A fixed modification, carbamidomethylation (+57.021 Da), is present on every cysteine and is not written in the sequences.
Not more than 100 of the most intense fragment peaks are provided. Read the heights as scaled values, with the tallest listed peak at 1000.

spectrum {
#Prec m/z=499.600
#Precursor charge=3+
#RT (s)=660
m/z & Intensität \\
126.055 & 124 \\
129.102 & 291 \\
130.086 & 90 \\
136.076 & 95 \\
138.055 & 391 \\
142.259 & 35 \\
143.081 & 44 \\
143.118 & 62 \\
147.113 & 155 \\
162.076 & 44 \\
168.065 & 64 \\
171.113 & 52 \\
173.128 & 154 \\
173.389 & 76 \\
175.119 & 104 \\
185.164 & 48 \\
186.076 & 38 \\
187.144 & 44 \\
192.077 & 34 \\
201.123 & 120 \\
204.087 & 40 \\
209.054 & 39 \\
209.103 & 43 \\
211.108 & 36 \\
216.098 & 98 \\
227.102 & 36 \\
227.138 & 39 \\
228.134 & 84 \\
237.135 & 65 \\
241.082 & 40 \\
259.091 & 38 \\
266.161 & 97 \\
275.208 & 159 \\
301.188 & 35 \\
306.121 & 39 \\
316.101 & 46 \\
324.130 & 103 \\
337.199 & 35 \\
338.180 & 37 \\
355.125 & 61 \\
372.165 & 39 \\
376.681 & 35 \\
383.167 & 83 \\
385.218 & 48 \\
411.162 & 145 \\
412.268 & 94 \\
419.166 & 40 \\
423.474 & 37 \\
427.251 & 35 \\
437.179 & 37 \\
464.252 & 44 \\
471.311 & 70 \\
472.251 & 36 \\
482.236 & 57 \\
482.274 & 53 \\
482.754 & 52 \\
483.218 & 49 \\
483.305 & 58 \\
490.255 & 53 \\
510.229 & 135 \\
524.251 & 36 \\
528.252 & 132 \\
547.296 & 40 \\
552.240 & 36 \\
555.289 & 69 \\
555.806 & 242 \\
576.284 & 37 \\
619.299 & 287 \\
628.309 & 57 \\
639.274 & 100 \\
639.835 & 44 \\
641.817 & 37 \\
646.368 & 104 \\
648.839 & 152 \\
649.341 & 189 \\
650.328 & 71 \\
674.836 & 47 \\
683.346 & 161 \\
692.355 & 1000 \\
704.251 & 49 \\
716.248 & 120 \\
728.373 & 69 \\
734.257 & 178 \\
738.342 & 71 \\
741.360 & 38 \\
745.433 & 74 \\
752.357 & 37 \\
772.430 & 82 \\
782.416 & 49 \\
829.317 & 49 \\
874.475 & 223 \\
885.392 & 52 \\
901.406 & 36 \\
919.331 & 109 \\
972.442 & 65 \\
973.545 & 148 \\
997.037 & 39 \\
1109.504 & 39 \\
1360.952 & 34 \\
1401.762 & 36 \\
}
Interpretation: ISGEHVEVYAHKK [99%]
Chemical formula: C67H105N19O20 | Monoisotopic mass: 1495.7783 Da | Backbone bonds with an ion: 11 of 12 | Neutral mass: 1495.778 Da
Explained peaks: y1-H2O+ = 129.102, y1-NH3+ = 130.086, imm. Y = 136.076, y1+ = 147.113, a2+ = 173.128, b2+ = 201.123, y2+ = 275.208, internal-GEH-H2O = 306.121, internal-GEH = 324.130, internal-AHK = 337.199, internal-YAH = 372.165, b7++ = 376.681, internal-SGEH = 411.162, y3+ = 412.268, y4+ = 483.305, b5+ = 524.251, y9-NH3++ = 547.296, y9++ = 555.806, y11-H2O++ = 639.835, y5+ = 646.368, y11++ = 648.839, y11++ isotope = 649.341, y12-H2O++ = 683.346, y12++ = 692.355, y6+ = 745.433, b7+ = 752.357, y7+ = 874.475, y8+ = 973.545

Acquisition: Experimental condition: organism: human gut microbiota; material: fecal microbes (stool). enzyme=trypsin. The measurements used Orbitrap Fusion as the mass spectrometer and HCD for fragmentation.